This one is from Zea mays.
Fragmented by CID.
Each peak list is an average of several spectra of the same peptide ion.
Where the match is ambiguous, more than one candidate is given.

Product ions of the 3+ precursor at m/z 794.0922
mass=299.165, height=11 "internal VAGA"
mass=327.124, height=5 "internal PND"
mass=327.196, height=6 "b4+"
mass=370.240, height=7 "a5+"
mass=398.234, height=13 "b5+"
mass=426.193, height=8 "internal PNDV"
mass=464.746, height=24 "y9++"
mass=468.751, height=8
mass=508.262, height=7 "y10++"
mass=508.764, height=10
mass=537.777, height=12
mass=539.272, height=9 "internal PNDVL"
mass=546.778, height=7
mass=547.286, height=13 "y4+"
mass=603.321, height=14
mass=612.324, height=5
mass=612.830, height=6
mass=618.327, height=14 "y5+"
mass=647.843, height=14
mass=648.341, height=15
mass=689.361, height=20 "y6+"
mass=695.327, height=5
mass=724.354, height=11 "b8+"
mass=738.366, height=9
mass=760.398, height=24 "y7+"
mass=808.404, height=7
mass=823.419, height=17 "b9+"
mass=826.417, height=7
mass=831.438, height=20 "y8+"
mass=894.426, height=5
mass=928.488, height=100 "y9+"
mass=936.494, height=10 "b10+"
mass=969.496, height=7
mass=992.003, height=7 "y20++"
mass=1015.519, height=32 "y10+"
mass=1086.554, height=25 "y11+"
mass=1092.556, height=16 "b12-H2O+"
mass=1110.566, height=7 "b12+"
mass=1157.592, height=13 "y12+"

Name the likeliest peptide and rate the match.
VVAGAPNDVLSSLAASPAAAASWVR (99%)

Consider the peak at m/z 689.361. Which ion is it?
m/z 689.361 is y6+: the last 6 residues (AASWVR), charge 1+.

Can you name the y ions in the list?
y4, y5, y6, y7, y8, y9, y10, y11, y12 and y20.

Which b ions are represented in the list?
b4, b5, b8, b9, b10 and b12.